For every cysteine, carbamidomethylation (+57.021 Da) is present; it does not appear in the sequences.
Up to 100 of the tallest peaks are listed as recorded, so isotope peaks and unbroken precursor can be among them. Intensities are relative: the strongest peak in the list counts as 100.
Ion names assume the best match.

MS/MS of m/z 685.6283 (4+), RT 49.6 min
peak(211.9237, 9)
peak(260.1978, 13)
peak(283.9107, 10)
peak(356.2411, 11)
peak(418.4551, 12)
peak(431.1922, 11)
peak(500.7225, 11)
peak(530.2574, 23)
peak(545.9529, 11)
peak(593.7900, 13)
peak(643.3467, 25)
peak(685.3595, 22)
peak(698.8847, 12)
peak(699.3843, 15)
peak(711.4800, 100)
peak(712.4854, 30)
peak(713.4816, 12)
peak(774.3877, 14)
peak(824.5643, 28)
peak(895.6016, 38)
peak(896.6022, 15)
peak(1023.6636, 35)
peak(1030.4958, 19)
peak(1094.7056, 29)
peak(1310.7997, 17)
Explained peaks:
y2 260.20
y6^2+ 356.24
b4 431.19
b5 530.26
b6 643.35
y6 711.48
y6 M+1 712.49
b7 774.39
y7 824.56
y8 895.60
y8 M+1 896.60
y9 1023.66
b10 1030.50
y10 1094.71
Peptide: SSQQVLMQAGVGMLSQAQALPQLILK, probability 90%
Modifications: none; Chemical formula: C119H207N33O36S2; Cleavages seen: 11 of 25; Protein: Flagellin (hag, A0A0D8FYD3); Measured neutral mass: 2738.484 Da; Termini: one end was not made by the enzyme

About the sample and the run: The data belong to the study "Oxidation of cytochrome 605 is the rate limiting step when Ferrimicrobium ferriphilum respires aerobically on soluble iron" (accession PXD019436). The sample was prepared from Ferrimicrobium acidiphilum DSM 19497. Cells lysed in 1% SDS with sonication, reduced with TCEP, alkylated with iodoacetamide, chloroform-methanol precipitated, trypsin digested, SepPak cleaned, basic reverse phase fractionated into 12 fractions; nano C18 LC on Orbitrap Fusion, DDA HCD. Sample conditions: strain: DSM 19497; material: cells. Proteins were cut into peptides with trypsin. The mass spectrometer used was Orbitrap Fusion, with HCD as the fragmentation method.